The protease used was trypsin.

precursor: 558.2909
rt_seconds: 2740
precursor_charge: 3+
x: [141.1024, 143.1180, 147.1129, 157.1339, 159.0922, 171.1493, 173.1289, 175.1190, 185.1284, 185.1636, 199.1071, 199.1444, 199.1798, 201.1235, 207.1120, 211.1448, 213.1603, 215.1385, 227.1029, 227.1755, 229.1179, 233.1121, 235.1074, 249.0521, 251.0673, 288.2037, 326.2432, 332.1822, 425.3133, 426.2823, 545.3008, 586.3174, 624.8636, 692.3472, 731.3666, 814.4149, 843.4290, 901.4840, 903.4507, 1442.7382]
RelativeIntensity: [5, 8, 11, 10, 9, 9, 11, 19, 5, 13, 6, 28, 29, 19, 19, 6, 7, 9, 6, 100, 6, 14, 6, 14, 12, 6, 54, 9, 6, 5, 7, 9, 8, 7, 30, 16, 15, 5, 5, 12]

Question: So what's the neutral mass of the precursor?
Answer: 1671.851 Da; that is (m/z − 1.00728) times 3.

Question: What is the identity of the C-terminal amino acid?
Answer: R, arginine.

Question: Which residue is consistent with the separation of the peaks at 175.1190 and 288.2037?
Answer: For a gap of 113.0847, the match is leucine or isoleucine (L/I), with residue mass 113.0841.

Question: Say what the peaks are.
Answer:
y1 +R	175.1190
y2 +L	288.2037
y4 +QE	545.3008
y6 +GE	731.3666
y8 +AV	901.4840
b4	426.2823
b7 +WC[Carbamidomethyl]A	843.4290
immonium W	159.0922

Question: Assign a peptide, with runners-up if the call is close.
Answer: ARVVWC[Carbamidomethyl]AVGEQELR
Conf.: confident, 99%

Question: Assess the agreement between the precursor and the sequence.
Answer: Error -0.4 ppm vs. calculated m/z 558.2911.